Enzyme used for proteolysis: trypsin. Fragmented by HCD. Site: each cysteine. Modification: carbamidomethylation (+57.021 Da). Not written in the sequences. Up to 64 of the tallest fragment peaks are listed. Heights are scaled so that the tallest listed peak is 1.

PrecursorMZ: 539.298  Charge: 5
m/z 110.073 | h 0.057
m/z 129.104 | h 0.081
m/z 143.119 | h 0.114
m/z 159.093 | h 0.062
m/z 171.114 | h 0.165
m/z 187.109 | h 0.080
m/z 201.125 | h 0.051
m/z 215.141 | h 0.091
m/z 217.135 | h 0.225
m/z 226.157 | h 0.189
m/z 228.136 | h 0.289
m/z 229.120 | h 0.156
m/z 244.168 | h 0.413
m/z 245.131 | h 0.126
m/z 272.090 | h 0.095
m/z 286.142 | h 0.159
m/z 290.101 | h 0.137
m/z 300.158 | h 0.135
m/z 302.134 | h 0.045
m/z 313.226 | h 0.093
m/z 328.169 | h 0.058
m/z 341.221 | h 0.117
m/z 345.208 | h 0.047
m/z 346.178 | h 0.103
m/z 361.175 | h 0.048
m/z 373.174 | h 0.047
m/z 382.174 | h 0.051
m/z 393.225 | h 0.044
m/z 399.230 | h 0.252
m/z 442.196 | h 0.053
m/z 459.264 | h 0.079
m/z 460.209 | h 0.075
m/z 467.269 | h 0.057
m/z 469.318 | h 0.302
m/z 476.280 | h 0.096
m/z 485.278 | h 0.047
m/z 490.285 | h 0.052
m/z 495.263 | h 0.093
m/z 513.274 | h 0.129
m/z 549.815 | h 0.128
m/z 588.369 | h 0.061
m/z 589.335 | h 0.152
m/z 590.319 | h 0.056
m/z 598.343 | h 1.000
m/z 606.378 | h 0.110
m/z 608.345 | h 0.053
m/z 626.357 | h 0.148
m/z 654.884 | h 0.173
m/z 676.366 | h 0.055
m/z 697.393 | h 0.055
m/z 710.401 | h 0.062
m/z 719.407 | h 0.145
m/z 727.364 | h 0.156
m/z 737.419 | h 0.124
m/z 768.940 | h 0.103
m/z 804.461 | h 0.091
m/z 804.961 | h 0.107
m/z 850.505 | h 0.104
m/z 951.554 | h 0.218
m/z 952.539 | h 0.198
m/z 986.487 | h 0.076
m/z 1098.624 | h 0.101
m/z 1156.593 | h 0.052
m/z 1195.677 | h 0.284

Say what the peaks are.
y2 = 244.17; y4 = 469.32; y5 = 606.38; y6 = 737.42; y7 = 850.51; y8 = 951.55; y8 2+ = 476.28; y9 = 1098.62; y9 2+ = 549.82; y10 = 1195.68; y10 2+ = 598.34; y10 3+ = 399.23; y11 2+ = 654.88; y12 2+ = 719.41; y13 2+ = 768.94; y14 2+ = 804.46; b3 = 228.14; b4 = 341.22; b6 = 513.27; b7 = 626.36; b8 = 697.39; b11 = 986.49; b13 = 1156.59; y1-H2O = 129.10; y2-H2O = 226.16; y10-H2O 2+ = 589.34; y12-H2O 2+ = 710.40; b6-H2O = 495.26; b7-H2O = 608.35; a4 = 313.23; a6 = 485.28; internal-GL-CO = 143.12; internal-GL = 171.11; internal-DL-CO = 201.13; internal-TL = 215.14; internal-PF-CO = 217.14; internal-DL = 229.12; internal-PF = 245.13; internal-SSD-H2O = 272.09; internal-LGD = 286.14; internal-SSD = 290.10; internal-DLA = 300.16; internal-PFT-H2O = 328.17; internal-PFT = 346.18; internal-SDVA = 373.17; internal-LPFT = 459.26; internal-PFTLMH = 727.36; imm. H = 110.07; y14 2+ iso1 = 804.96

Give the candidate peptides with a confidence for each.
1. GGLLGDLASSDVAVELPFTLMHPKPK, 99%

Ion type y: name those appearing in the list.
y2, y4, y5, y6, y7, y8, y9, y10, y11, y12, y13 and y14.

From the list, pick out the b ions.
b3, b4, b6, b7, b8, b11 and b13.